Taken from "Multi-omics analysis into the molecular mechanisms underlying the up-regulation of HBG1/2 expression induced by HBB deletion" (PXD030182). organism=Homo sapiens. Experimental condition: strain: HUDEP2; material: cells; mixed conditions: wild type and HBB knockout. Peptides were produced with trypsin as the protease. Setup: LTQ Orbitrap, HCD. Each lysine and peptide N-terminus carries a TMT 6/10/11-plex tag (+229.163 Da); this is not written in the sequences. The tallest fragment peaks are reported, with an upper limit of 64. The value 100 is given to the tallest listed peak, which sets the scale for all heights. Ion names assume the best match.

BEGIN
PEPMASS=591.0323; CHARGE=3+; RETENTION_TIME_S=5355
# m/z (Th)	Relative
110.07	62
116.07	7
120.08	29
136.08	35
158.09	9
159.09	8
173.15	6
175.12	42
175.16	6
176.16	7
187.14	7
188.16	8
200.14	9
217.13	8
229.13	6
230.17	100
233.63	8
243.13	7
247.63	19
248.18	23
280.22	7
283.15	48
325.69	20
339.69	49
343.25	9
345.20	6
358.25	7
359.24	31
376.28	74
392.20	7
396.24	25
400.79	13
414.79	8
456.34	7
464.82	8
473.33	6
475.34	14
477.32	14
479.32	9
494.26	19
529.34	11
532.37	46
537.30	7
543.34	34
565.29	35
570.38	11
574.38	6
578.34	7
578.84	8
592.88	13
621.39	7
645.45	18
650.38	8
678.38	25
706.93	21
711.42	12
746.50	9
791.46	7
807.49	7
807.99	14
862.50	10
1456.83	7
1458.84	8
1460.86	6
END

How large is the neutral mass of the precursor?
Taking the proton mass 1.00728 off the m/z and then multiplying by 3 gives 1770.075 Da.

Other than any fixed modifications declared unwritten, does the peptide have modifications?
No modification to report.

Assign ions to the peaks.
y1+ = 175.12, y3+ = 359.24, b2++ = 358.25, b3++ = 414.79, b5++ = 543.34, b6++ = 592.88, b8++ = 706.93, y1-NH3+ = 158.09, y2-NH3+ = 229.13, intact tag = 230.17

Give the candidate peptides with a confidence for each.
* KQLQEVLDIAR	99%

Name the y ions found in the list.
y1 and y3.

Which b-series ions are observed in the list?
b2, b3, b5, b6 and b8.